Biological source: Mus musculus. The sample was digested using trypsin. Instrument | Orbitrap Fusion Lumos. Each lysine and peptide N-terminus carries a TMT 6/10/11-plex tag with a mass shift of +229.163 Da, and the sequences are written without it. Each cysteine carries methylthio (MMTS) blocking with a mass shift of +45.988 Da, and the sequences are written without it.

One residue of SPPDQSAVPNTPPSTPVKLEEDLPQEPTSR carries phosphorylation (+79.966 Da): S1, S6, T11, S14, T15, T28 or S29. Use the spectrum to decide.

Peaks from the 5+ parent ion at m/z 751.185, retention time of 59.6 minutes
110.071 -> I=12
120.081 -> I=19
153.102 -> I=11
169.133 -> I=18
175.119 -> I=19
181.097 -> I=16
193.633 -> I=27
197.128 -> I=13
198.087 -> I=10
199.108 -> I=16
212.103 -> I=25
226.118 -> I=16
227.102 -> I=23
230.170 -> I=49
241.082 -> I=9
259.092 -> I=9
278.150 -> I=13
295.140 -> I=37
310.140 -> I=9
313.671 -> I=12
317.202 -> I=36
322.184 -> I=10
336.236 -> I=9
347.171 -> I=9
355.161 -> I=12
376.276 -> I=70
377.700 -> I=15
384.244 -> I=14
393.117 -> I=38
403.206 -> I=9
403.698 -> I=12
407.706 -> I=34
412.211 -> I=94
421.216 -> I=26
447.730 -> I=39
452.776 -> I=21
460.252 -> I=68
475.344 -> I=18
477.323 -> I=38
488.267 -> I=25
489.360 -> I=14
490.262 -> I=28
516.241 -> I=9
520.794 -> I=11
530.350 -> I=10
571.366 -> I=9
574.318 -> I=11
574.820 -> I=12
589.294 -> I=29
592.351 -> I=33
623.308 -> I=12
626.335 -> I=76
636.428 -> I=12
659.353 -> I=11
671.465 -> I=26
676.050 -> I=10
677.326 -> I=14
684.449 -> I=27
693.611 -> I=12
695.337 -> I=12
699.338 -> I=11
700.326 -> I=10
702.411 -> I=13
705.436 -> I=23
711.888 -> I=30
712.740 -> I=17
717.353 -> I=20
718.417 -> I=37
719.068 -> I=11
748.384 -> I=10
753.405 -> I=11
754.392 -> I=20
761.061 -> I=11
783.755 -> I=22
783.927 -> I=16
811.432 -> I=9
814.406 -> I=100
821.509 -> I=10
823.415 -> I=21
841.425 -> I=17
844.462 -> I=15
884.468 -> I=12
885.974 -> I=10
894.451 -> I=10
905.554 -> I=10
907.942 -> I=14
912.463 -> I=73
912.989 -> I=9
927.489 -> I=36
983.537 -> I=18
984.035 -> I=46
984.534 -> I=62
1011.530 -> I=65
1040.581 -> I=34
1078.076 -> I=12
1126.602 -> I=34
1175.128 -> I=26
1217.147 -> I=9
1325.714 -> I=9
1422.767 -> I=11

The modification is on T11: SPPDQSAVPNT(ph)PPSTPVKLEEDLPQEPTSR. With the modification on T11 there is a fit to y19+++ at 783.755, y18++ at 1126.602 and y19++ at 1175.128; with it on S14 there is not. Take y19+++ at 783.755, y18++ at 1126.602 and y19++ at 1175.128: this evidence fits T11 and not T15. T11 fits b6 at 841.425, b7 at 912.463 and b8 at 1011.530; the alternative, S6, fails to.

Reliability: high
Fragment assignments:
814.406 → y7
626.335 → b4
912.463 → b7
460.252 → y4
1011.530 → b8
984.534 → y15++ isotope
230.170 → whole tag
984.035 → y15++
393.117 → int(PNT(ph))
317.202 → b1
927.489 → y8
407.706 → y7++
1126.602 → y18++
589.294 → y5
1175.128 → y19++
783.755 → y19+++
823.415 → b6-H2O
754.392 → b5
717.353 → y6
175.119 → y1
983.537 → a8
841.425 → b6
1078.076 → y17++
355.161 → int(PQE)
884.468 → a7
699.338 → y6-H2O
700.326 → y6-NH3
894.451 → b7-H2O
885.974 → y13++
310.140 → int(PPD)